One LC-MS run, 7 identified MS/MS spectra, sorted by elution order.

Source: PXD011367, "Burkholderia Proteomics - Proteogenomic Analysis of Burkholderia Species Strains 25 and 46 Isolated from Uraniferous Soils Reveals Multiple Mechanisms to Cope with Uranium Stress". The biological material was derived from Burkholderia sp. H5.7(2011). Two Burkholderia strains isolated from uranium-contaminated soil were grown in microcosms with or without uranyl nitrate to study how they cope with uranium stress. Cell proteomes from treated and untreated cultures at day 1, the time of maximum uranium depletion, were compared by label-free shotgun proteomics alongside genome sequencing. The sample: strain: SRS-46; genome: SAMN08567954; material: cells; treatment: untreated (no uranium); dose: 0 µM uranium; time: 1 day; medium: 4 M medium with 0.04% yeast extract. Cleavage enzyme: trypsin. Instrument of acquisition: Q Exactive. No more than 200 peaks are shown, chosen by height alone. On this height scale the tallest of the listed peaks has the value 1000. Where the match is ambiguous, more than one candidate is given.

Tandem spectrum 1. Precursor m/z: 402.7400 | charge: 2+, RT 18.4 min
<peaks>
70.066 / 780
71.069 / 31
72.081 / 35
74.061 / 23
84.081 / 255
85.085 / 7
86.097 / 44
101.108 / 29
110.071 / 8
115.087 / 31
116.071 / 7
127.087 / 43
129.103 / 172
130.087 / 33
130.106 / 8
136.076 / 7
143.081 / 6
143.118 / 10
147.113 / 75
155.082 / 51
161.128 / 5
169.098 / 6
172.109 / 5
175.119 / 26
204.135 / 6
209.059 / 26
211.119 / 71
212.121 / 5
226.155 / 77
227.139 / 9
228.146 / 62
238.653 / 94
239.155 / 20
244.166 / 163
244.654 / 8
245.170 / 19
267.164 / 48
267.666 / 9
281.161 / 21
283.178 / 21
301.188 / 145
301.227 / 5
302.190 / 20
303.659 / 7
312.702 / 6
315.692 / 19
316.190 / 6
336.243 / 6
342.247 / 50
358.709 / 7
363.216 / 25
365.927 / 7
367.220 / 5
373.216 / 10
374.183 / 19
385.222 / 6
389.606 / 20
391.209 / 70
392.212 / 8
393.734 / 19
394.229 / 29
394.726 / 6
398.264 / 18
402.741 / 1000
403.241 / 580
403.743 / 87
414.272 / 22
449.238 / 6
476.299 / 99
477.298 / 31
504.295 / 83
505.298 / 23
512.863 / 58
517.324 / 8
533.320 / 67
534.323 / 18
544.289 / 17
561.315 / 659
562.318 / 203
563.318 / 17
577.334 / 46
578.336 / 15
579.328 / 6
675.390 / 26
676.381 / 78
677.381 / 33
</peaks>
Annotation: imm(P) 70.07 | imm(P) isotope 71.07 | imm(K-NH3) 84.08 | imm(K-NH3) isotope 85.09 | imm(L/I) 86.10 | imm(K) 101.11 | internal GP-CO 127.09 | y1-H2O 129.10 | y1-NH3 130.09 | y1-H2O isotope 130.11 | imm(Y) 136.08 | y1 147.11 | internal GP 155.08 | b2-NH3 211.12 | b2-NH3 isotope 212.12 | y2-H2O 226.16 | y2-NH3 227.14 | b2 228.15 | y2 244.17 | y2 isotope 245.17 | b5^2+ 281.16 | y3-H2O 283.18 | y3 301.19 | y3 isotope 302.19 | y6-NH3^2+ 358.71 | a3 363.22 | y6^2+ 367.22 | b3-NH3 374.18 | b3 391.21 | b3 isotope 392.21 | prec-H2O^2+ 393.73 | prec-NH3^2+ 394.23 | prec^2+ 402.74 | prec^2+ isotope 403.24 | prec^2+ 2nd isotope 403.74 | y4 414.27 | a4 476.30 | a4 isotope 477.30 | b4 504.30 | b4 isotope 505.30 | a5 533.32 | a5 isotope 534.32 | b5-NH3 544.29 | b5 561.32 | b5 isotope 562.32 | b5 2nd isotope 563.32 | y5 577.33 | y5 isotope 578.34
Leading candidate: ARYIGPK
Estimated confidence: near certain, 99%
Calculated mass: 803.4654 Da

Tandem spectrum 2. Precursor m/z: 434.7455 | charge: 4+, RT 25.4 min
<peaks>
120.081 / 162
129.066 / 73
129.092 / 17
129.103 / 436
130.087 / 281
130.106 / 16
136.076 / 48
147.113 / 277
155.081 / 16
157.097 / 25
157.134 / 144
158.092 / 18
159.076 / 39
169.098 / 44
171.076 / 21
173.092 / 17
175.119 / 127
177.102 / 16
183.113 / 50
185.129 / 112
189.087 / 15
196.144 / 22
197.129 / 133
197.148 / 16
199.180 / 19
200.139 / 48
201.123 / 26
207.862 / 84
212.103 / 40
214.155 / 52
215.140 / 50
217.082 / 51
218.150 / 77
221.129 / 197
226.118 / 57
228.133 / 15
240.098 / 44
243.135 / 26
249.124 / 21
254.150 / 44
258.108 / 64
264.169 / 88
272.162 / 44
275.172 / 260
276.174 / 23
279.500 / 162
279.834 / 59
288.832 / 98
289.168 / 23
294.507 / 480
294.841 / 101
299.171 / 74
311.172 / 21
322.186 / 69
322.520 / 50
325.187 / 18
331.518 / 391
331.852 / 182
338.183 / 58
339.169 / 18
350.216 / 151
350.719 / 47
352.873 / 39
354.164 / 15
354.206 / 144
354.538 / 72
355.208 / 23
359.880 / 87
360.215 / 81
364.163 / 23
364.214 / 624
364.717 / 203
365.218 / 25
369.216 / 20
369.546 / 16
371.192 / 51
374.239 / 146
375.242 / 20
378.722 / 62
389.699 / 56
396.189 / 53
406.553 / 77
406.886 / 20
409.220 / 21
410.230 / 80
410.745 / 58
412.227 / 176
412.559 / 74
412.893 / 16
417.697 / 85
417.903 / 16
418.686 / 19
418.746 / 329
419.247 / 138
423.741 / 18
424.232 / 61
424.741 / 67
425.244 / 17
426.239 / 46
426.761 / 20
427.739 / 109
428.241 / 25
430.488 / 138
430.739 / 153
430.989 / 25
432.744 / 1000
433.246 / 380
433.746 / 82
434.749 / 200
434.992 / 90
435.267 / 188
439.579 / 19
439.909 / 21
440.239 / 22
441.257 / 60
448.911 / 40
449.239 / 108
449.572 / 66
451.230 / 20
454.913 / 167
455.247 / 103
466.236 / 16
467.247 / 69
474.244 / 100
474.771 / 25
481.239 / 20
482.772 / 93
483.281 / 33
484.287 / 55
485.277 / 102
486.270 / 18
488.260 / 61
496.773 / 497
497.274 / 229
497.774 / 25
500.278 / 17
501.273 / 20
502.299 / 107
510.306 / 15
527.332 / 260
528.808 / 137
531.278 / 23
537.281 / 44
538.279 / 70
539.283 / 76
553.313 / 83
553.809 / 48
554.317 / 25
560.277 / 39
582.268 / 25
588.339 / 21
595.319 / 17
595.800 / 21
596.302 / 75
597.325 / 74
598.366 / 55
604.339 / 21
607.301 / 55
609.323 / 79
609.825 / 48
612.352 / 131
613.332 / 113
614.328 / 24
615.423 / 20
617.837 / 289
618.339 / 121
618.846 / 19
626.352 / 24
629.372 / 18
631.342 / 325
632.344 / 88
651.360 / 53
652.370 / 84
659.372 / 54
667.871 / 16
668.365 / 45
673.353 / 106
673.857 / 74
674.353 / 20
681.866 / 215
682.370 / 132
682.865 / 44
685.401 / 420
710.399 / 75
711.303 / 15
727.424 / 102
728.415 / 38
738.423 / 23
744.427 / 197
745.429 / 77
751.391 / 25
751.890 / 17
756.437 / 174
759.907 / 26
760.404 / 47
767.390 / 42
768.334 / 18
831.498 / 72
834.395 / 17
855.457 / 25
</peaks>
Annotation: internal GA 129.07 | y1-H2O 129.10 | y1-NH3 130.09 | y1-H2O isotope 130.11 | y1 147.11 | internal TA-H2O 155.08 | internal VG 157.10 | internal TA 173.09 | internal LT-H2O 197.13 | y2-H2O 200.14 | y2-NH3 201.12 | internal LT 215.14 | y2 218.15 | internal QV 228.13 | internal EQ-H2O 240.10 | internal IE 243.14 | internal EQ 258.11 | y3 275.17 | y3 isotope 276.17 | b7^3+ 288.83 | b7^3+ isotope 289.17 | b8^3+ 331.52 | b8^3+ isotope 331.85 | b6^2+ 364.21 | b6^2+ isotope 364.72 | b6^2+ 2nd isotope 365.22 | b9^3+ 369.22 | internal QIE 371.19 | y4 374.24 | y4 isotope 375.24 | b10^3+ 412.23 | b10^3+ isotope 412.56 | b10^3+ 2nd isotope 412.89 | b7-H2O^2+ 423.74 | b7-NH3^2+ 424.23 | y8-H2O^2+ 427.74 | y8-H2O^2+ isotope 428.24 | prec-NH3^4+ 430.49 | prec-NH3^4+ isotope 430.74 | prec-NH3^4+ 2nd isotope 430.99 | b7^2+ 432.74 | b7^2+ isotope 433.25 | b7^2+ 2nd isotope 433.75 | b11^3+ 454.91 | b11^3+ isotope 455.25 | y5-NH3 485.28 | b8-NH3^2+ 488.26 | b8^2+ 496.77 | b8^2+ isotope 497.27 | b8^2+ 2nd isotope 497.77 | y5 502.30 | b9^2+ 553.31 | b10-NH3^2+ 609.32 | b10-NH3^2+ isotope 609.83 | y6-H2O 613.33 | b10^2+ 617.84 | b10^2+ isotope 618.34 | b10^2+ 2nd isotope 618.85 | y6 631.34 | y6 isotope 632.34 | b11-NH3^2+ 673.35 | b11-NH3^2+ isotope 673.86 | b11-NH3^2+ 2nd isotope 674.35 | b11^2+ 681.87 | b11^2+ isotope 682.37 | b11^2+ 2nd isotope 682.87 | b6-NH3 710.40 | b6 727.42 | y7 744.43 | y7 isotope 745.43 | b13-NH3^2+ 751.39 | b13-NH3^2+ isotope 751.89 | b13^2+ 759.91 | y8-NH3 855.46
Leading candidate: RRLTAEHQIEQVGAK
Estimated confidence: near certain, 99%
Calculated mass: 1734.9489 Da

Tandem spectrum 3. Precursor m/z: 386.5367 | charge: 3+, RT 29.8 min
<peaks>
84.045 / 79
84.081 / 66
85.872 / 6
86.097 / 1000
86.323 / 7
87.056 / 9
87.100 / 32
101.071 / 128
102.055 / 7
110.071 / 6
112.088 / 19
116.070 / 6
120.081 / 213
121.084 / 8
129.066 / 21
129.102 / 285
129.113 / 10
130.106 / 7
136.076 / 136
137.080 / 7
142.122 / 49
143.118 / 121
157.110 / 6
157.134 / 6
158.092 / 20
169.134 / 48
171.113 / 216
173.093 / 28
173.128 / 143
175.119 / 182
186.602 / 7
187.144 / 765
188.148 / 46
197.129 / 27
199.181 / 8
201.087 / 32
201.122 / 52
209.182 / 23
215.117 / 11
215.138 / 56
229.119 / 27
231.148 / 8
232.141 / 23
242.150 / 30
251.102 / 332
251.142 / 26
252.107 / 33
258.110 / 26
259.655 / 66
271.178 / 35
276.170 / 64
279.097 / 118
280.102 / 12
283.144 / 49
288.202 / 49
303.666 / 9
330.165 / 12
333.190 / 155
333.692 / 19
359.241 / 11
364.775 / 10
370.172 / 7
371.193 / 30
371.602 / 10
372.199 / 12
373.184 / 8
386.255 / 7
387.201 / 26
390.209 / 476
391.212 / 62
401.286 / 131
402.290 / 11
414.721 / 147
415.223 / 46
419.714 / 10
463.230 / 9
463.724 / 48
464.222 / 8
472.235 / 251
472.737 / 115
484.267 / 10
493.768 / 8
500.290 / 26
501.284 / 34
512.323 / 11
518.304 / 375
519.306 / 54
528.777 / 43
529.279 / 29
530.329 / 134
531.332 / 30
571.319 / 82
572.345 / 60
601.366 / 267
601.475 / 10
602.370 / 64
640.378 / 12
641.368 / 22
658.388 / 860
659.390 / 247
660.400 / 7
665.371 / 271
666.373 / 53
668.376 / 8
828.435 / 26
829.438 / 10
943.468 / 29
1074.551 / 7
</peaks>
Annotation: imm(K-NH3) 84.08 | imm(L/I) 86.10 | imm(L/I) isotope 87.10 | imm(R-NH3) 112.09 | imm(F) 120.08 | imm(F) isotope 121.08 | imm(R) 129.11 | imm(Y) 136.08 | imm(Y) isotope 137.08 | y1-NH3 158.09 | y1 175.12 | y4-H2O^2+ 186.60 | a2 187.14 | a2 isotope 188.15 | b2-H2O 197.13 | internal ID-CO 201.12 | y2-NH3 215.12 | b2 215.14 | internal ID 229.12 | y2 232.14 | internal DY-CO 251.10 | y5-NH3^2+ 251.14 | internal DY-CO isotope 252.11 | y5^2+ 259.66 | internal FK 276.17 | internal DY 279.10 | internal DY isotope 280.10 | b3 330.17 | y3 333.19 | y4-H2O 372.20 | y4-NH3 373.18 | y4 390.21 | y4 isotope 391.21 | y7^2+ 414.72 | y7^2+ isotope 415.22 | y8-H2O^2+ 463.23 | y8-NH3^2+ 463.72 | y8-NH3^2+ isotope 464.22 | y8^2+ 472.24 | y8^2+ isotope 472.74 | y5-H2O 500.29 | y5 518.30 | y5 isotope 519.31 | y9^2+ 528.78 | y9^2+ isotope 529.28 | y6 665.37 | y6 isotope 666.37 | y7 828.44 | y7 isotope 829.44 | y8 943.47
Leading candidate: TIDYFKGTGR
Estimated confidence: near certain, 99%
Calculated mass: 1156.5877 Da

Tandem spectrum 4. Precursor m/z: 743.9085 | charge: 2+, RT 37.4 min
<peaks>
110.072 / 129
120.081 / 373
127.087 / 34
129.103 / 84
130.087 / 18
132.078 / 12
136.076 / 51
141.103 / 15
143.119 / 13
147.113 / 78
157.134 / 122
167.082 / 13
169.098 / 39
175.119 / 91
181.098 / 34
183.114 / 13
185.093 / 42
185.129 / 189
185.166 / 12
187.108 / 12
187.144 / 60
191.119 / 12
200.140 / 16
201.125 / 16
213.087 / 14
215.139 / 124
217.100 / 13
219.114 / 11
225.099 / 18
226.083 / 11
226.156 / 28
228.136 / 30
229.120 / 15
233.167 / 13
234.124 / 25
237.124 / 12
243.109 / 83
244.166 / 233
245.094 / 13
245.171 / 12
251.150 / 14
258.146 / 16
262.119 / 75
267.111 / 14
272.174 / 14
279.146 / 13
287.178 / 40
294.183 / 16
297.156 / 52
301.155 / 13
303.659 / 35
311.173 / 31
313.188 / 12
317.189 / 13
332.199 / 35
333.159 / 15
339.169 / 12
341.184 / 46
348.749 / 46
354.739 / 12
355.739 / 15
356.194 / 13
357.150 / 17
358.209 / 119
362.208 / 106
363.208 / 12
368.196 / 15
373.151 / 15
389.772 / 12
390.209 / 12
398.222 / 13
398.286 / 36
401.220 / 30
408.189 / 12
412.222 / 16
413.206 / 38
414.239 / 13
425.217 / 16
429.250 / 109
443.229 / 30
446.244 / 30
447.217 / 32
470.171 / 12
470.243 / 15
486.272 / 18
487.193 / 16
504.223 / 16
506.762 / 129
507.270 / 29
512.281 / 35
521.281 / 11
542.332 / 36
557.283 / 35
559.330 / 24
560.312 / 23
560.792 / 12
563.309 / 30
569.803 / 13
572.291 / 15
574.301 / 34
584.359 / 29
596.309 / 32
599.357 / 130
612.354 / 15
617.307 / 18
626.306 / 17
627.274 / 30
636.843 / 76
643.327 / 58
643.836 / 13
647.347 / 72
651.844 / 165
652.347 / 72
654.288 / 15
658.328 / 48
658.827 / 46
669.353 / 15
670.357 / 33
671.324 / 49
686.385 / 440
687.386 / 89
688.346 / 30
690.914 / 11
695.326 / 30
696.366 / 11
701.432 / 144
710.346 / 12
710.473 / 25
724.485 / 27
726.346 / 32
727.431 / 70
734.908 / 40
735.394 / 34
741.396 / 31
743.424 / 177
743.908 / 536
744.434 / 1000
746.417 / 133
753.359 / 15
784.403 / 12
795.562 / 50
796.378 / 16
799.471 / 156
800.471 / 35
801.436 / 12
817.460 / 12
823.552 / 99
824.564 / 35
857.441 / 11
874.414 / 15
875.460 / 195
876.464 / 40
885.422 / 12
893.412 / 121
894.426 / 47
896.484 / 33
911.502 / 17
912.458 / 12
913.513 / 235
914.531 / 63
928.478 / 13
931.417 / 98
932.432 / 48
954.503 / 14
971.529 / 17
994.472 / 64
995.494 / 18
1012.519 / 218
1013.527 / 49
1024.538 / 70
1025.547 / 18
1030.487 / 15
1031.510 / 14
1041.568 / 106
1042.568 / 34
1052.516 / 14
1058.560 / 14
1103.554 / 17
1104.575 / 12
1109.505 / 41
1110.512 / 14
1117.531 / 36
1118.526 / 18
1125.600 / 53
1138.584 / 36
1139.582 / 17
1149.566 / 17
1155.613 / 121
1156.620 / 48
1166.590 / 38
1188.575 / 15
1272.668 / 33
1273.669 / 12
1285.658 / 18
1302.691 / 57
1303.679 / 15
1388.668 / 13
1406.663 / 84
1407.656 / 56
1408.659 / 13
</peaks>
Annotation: imm(H) 110.07 | imm(F) 120.08 | y1 175.12 | a2 187.14 | b2 215.14 | internal GIG 228.14 | internal SGI 258.15 | b3 362.21 | b3 isotope 363.21 | y4 390.21 | internal FLH 398.22 | y5-NH3 486.27 | y10^2+ 506.76 | y6 560.31 | y11^2+ 563.31 | a5 584.36 | b5 612.35 | y12^2+ 636.84 | y7 647.35 | prec-NH3^2+ 735.39 | b6 741.40 | prec^2+ 743.91 | y8 746.42 | y9-H2O 857.44 | y9 875.46 | y9 isotope 876.46 | y10-NH3 995.49 | y10 1012.52 | y10 isotope 1013.53 | y11 1125.60 | y12 1272.67 | y12 isotope 1273.67
Leading candidate: TLFLHEVSGIGASR
Estimated confidence: near certain, 99%
Calculated mass: 1485.7940 Da

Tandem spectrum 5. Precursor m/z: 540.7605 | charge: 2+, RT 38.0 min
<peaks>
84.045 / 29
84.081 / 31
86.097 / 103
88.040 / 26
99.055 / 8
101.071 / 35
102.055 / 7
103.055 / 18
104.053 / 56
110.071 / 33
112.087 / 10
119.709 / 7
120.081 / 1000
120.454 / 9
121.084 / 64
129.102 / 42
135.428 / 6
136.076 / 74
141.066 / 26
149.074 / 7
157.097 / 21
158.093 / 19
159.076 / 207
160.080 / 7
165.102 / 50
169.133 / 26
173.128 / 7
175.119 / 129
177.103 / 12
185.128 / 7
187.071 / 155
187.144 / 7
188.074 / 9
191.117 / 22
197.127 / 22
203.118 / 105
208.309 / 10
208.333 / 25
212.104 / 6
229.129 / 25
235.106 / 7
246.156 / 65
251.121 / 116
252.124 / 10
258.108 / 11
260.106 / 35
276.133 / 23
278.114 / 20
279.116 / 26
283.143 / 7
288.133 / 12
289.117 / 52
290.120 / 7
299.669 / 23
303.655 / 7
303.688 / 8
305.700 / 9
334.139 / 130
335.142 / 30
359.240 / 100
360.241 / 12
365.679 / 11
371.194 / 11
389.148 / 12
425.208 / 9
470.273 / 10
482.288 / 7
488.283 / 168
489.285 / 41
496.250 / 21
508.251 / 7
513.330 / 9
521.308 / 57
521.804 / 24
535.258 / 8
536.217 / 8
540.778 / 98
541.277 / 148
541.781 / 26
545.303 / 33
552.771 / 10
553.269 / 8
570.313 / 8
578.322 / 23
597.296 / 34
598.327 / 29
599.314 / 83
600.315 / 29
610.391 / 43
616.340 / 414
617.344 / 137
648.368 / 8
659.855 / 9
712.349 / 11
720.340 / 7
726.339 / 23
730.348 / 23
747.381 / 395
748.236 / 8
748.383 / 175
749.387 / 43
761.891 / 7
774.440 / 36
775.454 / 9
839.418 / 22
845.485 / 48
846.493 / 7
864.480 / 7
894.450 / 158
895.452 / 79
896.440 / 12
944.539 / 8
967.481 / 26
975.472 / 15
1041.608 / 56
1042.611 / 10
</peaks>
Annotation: imm(E-H2O) 84.05 | imm(L/I) 86.10 | a1 88.04 | imm(Q) 101.07 | imm(E) 102.06 | imm(M) 104.05 | imm(R-NH3) 112.09 | imm(F) 120.08 | imm(F) isotope 121.08 | y1-NH3 158.09 | a2 159.08 | a2 isotope 160.08 | y1 175.12 | internal IA 185.13 | b2 187.07 | b2 isotope 188.07 | y2-NH3 229.13 | y2 246.16 | internal FM-CO 251.12 | internal FM-CO isotope 252.12 | internal QE 258.11 | internal MQ 260.11 | internal FM 279.12 | y5-H2O^2+ 299.67 | b3 334.14 | b3 isotope 335.14 | y3 359.24 | y3 isotope 360.24 | y6-NH3^2+ 365.68 | internal QEI 371.19 | internal MQE 389.15 | y4-H2O 470.27 | y4 488.28 | y4 isotope 489.29 | internal FMQE 536.22 | y5-H2O 598.33 | y5-NH3 599.31 | y5-NH3 isotope 600.32 | y5 616.34 | y5 isotope 617.34 | y6-NH3 730.35 | y6 747.38 | y6 isotope 748.38 | y6 2nd isotope 749.39 | y7 894.45 | y7 isotope 895.45
Leading candidate: DAFMQEIAR
Estimated confidence: near certain, 99%
Calculated mass: 1079.5070 Da
Looks chimeric with: FQIEHQIETAYSR/3 at m/z 541.27, with b2 276.13 | y4 496.25 | y5 597.30 | y6 726.34 | y8 967.48

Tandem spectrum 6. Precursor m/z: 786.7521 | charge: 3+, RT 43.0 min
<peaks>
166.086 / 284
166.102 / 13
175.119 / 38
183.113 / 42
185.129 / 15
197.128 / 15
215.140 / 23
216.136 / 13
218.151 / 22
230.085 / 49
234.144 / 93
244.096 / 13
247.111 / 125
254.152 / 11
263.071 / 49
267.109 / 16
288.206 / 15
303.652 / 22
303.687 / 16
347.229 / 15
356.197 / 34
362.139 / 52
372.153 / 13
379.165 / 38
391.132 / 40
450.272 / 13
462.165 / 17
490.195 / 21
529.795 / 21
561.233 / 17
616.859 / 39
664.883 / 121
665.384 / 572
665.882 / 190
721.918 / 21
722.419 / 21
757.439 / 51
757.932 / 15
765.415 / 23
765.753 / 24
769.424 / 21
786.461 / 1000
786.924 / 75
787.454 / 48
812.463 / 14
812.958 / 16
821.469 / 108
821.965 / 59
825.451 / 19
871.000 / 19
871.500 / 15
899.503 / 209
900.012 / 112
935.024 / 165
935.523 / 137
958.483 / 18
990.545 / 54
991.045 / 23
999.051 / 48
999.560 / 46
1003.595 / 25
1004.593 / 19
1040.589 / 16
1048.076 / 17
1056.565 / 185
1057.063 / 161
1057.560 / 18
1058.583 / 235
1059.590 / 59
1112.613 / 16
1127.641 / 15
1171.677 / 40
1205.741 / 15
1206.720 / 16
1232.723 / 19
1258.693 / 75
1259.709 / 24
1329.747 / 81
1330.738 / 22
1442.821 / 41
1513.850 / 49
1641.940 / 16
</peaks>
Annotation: b2-CH4SO 183.11 | internal AL 185.13 | y2-H2O 216.14 | y2 234.14 | b2 247.11 | internal M(ox)D 263.07 | y3 347.23 | b3 362.14 | internal DQAG 372.15 | internal M(ox)DQA 462.17 | b4 490.20 | y9^2+ 529.80 | b5 561.23 | y12^2+ 665.38 | y12^2+ isotope 665.88 | y13^2+ 721.92 | y13^2+ isotope 722.42 | y14^2+ 757.44 | prec-CH4SO^3+ 765.42 | prec-CH4SO^3+ isotope 765.75 | y15-H2O^2+ 812.46 | y15-NH3^2+ 812.96 | y15^2+ 821.47 | y15^2+ isotope 821.97 | y16^2+ 871.00 | y16^2+ isotope 871.50 | y17^2+ 899.50 | y17^2+ isotope 900.01 | y18^2+ 935.02 | y18^2+ isotope 935.52 | y19-NH3^2+ 990.55 | y19-NH3^2+ isotope 991.05 | y19^2+ 999.05 | y19^2+ isotope 999.56 | y9-H2O 1040.59 | y20-NH3^2+ 1048.08 | y20^2+ 1056.57 | y20^2+ isotope 1057.06 | y20^2+ 2nd isotope 1057.56 | y9 1058.58 | y9 isotope 1059.59 | y10 1171.68 | y11 1258.69 | y12 1329.75 | y13 1442.82 | y14 1513.85 | y15 1641.94
Leading candidate: VM(ox)DQAGVQALASIPSREELLSK
Estimated confidence: near certain, 99%
Calculated mass: 2357.2261 Da

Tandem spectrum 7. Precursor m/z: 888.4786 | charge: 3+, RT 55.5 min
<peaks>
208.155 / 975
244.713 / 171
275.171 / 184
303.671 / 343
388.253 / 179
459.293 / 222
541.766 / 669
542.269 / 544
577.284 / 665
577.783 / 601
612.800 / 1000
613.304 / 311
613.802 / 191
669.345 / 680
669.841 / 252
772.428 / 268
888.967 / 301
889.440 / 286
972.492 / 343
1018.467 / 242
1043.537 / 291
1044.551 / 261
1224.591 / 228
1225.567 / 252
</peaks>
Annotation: y2 275.17 | y3 388.25 | y4 459.29 | y7 772.43 | y9 972.49 | y10 1043.54 | b13 1224.59
Leading candidate: QAAINQAQGEAAAILAVAEANAQAIQK
Estimated confidence: very likely, 90%
Calculated mass: 2662.4038 Da